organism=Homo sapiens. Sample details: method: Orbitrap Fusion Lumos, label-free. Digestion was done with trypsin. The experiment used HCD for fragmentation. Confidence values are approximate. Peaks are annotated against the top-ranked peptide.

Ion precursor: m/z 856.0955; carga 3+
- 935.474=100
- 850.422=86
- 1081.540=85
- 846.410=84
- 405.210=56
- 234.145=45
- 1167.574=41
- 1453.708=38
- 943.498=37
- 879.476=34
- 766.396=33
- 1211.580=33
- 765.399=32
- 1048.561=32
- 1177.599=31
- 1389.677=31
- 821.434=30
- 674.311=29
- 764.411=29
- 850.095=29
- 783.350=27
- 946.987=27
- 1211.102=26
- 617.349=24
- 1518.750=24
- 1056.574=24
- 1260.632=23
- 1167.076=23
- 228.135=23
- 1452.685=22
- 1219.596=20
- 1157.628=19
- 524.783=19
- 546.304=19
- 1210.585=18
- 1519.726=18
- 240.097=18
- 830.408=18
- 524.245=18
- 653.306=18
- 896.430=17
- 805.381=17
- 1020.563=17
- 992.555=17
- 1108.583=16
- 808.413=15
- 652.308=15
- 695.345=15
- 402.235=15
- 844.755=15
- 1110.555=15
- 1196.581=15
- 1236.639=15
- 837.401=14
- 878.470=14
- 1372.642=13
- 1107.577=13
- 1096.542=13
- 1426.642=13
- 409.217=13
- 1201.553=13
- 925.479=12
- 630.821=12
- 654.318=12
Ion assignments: [(228.135, "internal-NI"), (234.145, "y2"), (405.210, "y4"), (524.783, "b9^2"), (546.304, "b4"), (617.349, "b5"), (630.821, "y12^2"), (674.311, "y7"), (695.345, "y13^2"), (764.411, "b6"), (821.434, "b7"), (830.408, "y8"), (850.095, "p-18^3"), (850.422, "p-17^3"), (925.479, "y9-18"), (935.474, "b8"), (943.498, "y9"), (946.987, "b16^2"), (1020.563, "a9"), (1048.561, "b9"), (1056.574, "y10"), (1081.540, "b19^2"), (1157.628, "y11"), (1167.076, "b21^2"), (1167.574, "b21^2 13C"), (1177.599, "b10"), (1196.581, "y22-18^2"), (1210.585, "b22^2"), (1260.632, "y12"), (1372.642, "y13-17"), (1389.677, "y13")]
Best hit: RLFEAFGNIEECTILRGPDGNSK
How sure: high, 99%
Next best: none
Modifications: none | Mass error: +0.0 ppm | Matched intensity: 58% | Backbone bonds with an ion: 16 of 22 | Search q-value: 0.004 | Protein's organism: Homo sapiens | Order taken from the database: R1-E4, G17-D19, G20-N21